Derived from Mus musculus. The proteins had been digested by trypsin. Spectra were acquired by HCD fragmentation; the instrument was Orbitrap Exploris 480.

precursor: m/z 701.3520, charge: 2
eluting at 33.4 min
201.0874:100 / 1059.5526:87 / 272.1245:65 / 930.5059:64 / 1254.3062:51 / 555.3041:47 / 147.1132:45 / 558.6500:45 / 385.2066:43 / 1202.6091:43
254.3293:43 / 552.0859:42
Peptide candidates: {"AEAAEAANRELEK": "fairly confident, 90%"}
Molecular formula: C57H96N18O23 | Calculated mass: 1400.6896 Da | Precursor error: -0.1 ppm | Matched intensity: 54% | Cleavages seen: 5 of 12 | From protein: Guanylate-binding protein 2 (Gbp2, Q9Z0E6) | Protein's organism: Mus musculus | Observed mass: 1400.689 Da | Order not fixed by the main ion series: A1-E2, A6-E12
What each peak is: 147.1132 -> y1, 201.0874 -> b2, 272.1245 -> b3, 930.5059 -> y8, 1059.5526 -> y9